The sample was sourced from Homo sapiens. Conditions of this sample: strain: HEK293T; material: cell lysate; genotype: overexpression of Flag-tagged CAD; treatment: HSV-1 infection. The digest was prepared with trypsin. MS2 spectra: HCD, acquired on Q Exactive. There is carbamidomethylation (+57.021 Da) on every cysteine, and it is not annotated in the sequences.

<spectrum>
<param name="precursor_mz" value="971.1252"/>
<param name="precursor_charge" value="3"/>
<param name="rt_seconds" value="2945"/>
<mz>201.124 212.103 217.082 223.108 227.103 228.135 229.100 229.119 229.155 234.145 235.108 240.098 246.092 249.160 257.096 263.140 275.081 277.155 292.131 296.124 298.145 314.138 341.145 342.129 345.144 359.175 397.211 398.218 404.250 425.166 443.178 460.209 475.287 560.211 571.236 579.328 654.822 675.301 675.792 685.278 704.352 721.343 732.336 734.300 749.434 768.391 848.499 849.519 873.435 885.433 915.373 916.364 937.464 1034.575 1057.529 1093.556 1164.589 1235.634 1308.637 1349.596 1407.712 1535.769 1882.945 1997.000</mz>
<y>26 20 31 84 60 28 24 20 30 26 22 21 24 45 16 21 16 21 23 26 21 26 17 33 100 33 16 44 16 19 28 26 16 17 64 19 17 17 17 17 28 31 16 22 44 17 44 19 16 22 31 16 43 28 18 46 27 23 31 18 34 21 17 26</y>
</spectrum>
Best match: VTQHLGIVGECNVQYALNPESEQYY (0.99)
PTMs: only the fixed ones; Elemental formula: C128H191N33O43S; Calculated monoisotopic mass: 2910.3494 Da; Mass error: +1.5 ppm; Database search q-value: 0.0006; From protein: Multifunctional protein CAD (CAD, P27708); Residues: 655-679; Observed mass: 2910.354 Da; Peptide ends: one end was not made by the enzyme; Order not fixed by the main ion series: V1-T2, Q3-L5, G6-I7, G9-E10, C11-N12, Y15-A16, P19-Q23
Assigned peaks: 345.144 y2 | 571.236 int(PESEQ) | 848.499 b8 | 749.434 b7 | 1407.712 b13 | 915.373 y7 | 1308.637 b12 | 1034.575 b10 | 443.178 int(PESE) | 704.352 b13^2+ | 201.124 b2 | 1997.000 b18 | 885.433 b16^2+ | 734.300 int(PESEQY) | 1535.769 b14 | 579.328 b5 | 768.391 b14^2+ | 341.145 int(NPE) | 1882.945 b17 | 654.822 b12^2+